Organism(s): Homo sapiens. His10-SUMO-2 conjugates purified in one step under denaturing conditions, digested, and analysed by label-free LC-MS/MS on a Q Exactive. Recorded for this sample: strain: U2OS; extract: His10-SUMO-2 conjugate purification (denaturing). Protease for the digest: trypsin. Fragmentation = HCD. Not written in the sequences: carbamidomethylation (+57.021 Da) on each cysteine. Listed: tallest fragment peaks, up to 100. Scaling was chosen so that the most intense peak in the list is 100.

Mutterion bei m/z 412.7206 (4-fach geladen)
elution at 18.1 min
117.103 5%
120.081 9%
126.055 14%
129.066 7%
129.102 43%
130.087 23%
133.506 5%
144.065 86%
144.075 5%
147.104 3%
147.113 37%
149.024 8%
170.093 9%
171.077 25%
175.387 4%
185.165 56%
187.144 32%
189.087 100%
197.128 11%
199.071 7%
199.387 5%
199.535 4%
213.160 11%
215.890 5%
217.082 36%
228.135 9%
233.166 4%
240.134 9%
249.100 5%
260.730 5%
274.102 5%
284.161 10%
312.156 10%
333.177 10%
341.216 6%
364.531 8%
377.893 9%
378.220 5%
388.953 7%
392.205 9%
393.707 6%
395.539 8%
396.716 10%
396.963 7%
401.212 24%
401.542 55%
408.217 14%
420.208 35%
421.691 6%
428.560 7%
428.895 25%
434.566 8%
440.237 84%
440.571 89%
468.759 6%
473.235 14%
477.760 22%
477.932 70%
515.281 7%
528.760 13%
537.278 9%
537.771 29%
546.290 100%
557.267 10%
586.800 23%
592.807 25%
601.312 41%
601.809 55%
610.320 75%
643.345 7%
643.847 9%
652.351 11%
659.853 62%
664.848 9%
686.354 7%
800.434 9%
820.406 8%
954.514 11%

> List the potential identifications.
DTLVQHQRIHSGEK (0.99)

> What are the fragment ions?
y_1-H2O 129.102, y_1-NH3 130.087, y_1 147.113, internal-LV-CO 185.165, a_2 189.087, b_2-H2O 199.071, internal-LV 213.160, b_2 217.082, internal-VQ 228.135, internal-SGE 274.102, b_3-H2O 312.156, y_3 333.177, internal-LVQ 341.216, prec-H2O^4 408.217, y_4 420.208, y_11^3 440.237, y_11^3+i 440.571, y_8-H2O^2 468.759, y_8^2 477.760, y_12^3 477.932, y_9-H2O^2 537.278, y_9-NH3^2 537.771, y_9^2 546.290, y_5 557.267, y_10-H2O^2 601.312, y_10-NH3^2 601.809, y_10^2 610.320, y_11^2 659.853, y_8 954.514

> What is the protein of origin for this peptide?
Zinc finger protein 134 (ZNF134, P52741), residues 189 to 202.